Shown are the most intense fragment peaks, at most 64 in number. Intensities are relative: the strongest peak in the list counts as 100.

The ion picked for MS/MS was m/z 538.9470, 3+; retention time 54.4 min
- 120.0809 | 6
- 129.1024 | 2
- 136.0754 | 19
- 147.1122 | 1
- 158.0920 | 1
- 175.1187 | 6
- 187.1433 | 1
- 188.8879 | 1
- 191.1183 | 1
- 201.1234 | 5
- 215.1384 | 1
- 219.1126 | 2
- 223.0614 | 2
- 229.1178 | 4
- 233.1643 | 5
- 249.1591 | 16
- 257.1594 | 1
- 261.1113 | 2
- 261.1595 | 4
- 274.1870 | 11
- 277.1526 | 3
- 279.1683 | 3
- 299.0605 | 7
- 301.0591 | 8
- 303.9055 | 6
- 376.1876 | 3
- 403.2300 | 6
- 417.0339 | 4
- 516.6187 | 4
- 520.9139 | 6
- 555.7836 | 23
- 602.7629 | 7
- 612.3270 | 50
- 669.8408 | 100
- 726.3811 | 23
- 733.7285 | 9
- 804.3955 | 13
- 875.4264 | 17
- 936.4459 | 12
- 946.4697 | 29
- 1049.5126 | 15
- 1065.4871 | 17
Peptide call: YLDIFAAFRDEVR - almost certain
Mods: none
Formula: C75H111N19O21
Error: -0.6 ppm
Intensity explained: 76%
Neutral mass: 1613.819 Da
Stretches of unproven order: F5-D10
Peaks accounted for: {"Imm-F": 120.0809, "Imm-Y": 136.0754, "y1-NH3": 158.0920, "y1": 175.1187, "int FA-CO": 191.1183, "int LD-CO": 201.1234, "int FA": 219.1126, "int LD": 229.1178, "int IF-CO": 233.1643, "a2": 249.1591, "y2-NH3": 257.1594, "int IF": 261.1595, "y2": 274.1870, "b2": 277.1526, "int DIF": 376.1876, "y3": 403.2300, "y9^2": 555.7836, "y10^2": 612.3270, "y11^2": 669.8408, "y12^2": 726.3811, "y6-NH3": 804.3955, "y7-NH3": 875.4264, "y8-NH3": 946.4697}

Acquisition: The sample was prepared from Polytomella sp. SAG 198.80. The study asks which metabolic pathways let the non-photosynthetic green alga Polytomella sp. assimilate butyrate, a volatile fatty acid found in dark fermentation effluents. Cells were grown on acetate or butyrate at 1 gC/L, sampled in exponential phase and compared by label-free quantitative proteomics, with three biological replicates per carbon source. Experimental condition: strain: SAG 198.80; material: cells; medium: HAP medium with acetate (1 gC/L); time: exponential growth phase. Protein cleavage by trypsin. The instrument in this experiment was Q Exactive HF.